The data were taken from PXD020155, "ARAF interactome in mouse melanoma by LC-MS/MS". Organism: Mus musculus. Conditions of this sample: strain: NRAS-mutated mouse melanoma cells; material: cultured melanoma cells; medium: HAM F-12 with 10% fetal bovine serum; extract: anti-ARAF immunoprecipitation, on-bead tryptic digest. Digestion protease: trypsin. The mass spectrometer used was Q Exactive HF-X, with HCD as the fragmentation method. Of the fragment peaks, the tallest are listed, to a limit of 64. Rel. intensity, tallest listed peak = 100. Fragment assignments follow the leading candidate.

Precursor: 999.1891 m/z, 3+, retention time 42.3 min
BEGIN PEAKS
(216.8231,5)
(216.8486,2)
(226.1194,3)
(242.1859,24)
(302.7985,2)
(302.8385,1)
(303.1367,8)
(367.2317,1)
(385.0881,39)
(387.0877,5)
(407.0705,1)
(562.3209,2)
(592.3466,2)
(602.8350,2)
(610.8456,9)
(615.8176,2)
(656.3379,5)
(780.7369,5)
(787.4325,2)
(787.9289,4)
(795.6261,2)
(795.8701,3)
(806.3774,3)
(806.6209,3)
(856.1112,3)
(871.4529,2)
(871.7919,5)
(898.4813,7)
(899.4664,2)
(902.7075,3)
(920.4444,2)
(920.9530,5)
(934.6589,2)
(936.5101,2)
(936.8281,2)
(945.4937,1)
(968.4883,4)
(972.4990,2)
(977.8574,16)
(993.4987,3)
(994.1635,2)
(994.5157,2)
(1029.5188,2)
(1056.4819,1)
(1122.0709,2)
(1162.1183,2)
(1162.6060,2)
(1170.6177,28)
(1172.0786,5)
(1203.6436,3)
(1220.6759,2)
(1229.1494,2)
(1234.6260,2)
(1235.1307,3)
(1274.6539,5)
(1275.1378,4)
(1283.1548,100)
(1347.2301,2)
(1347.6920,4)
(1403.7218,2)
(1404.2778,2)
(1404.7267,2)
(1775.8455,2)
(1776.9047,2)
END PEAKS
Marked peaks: 562.3209: y10²⁺ | 1220.6759: y11 +P | 610.8456: y11²⁺ | 787.4325: y14²⁺ +PQQ | 945.4937: y17²⁺ +TSQ | 1122.0709: y20²⁺ +PQQ | 1170.6177: y21²⁺ +P | 1234.6260: y22²⁺ +Q | 1283.1548: y23²⁺ +P | 1347.2301: y24²⁺ +K | 1403.7218: y25²⁺ +L | 303.1367: b2 +[+42.0106]-M[+15.9949]L | 656.3379: b5 +KPQ | 1775.8455: b15 | 1203.6436: y11-NH3 | 936.5101: y17-H2O²⁺ | 1162.1183: y21-NH3²⁺ | 1274.6539: y23-NH3²⁺ | 367.2317: b3-CH4SO | 993.4987: precursor-NH3³⁺ | 242.1859: internal LK | 1235.1307: y22²⁺ M+1
Likeliest peptide: [+42.0106]-M[+15.9949]LKPQPPQQTSQPQQPPPTQQAVARR
Estimated probability: 0.90
Theoretical neutral mass: 2994.5458 Da
Precursor mass error: -0.1 ppm
Share of listed intensity explained: 56%
Bond coverage: 10 of 25
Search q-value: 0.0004
Protein: Ataxin-2-like protein (Atxn2l, Q7TQH0)
Species: Mus musculus
Precursor neutral mass: 2994.545 Da